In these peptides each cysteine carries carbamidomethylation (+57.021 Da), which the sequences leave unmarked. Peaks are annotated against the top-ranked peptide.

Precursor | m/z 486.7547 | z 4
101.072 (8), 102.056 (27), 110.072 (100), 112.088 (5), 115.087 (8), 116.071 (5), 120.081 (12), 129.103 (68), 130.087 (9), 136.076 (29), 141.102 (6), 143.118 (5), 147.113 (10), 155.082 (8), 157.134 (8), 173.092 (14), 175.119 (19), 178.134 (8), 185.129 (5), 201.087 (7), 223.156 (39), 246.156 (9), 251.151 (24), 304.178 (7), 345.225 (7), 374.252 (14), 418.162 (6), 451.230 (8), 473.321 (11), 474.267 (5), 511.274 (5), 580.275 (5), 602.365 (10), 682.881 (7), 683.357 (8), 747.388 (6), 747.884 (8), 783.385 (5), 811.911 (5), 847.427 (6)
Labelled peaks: {"147.113": "y1 +K", "374.252": "y3 +AR", "473.321": "y4 +V", "602.365": "y5 +E", "747.388": "y12++", "811.911": "y13++ +E", "847.427": "y14++ +A", "251.151": "b2 +HI", "451.230": "b4 +AE", "580.275": "b5 +E", "129.103": "y1-H2O", "130.087": "y1-NH3", "304.178": "b3-H2O", "223.156": "a2", "157.134": "internal IA-CO", "173.092": "internal AE-CO", "185.129": "internal IA", "201.087": "internal AE", "102.056": "Imm-E", "110.072": "Imm-H", "112.088": "Imm-R-NH3", "136.076": "Imm-Y", "747.884": "y12++ 13C"}
Interpretation: HIAEEADRKYEEVARK
Confidence in the match: near certain
Mods: none
Molecular formula: C83H134N26O28
Precursor error: +1.9 ppm
Intensity explained: 77%
Bond coverage: 8 of 15
Order taken from the database: H1-I2, A6-E11, A14-R15

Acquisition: Organism of origin: Homo sapiens. Recorded for this sample: material: peripheral blood mononuclear cells; treatment: inflammatory stimulation; extract: cytoplasmic protein fraction; method: Q Exactive, shotgun LC-MS/MS. Digest: trypsin. Ion dissociation was performed by HCD.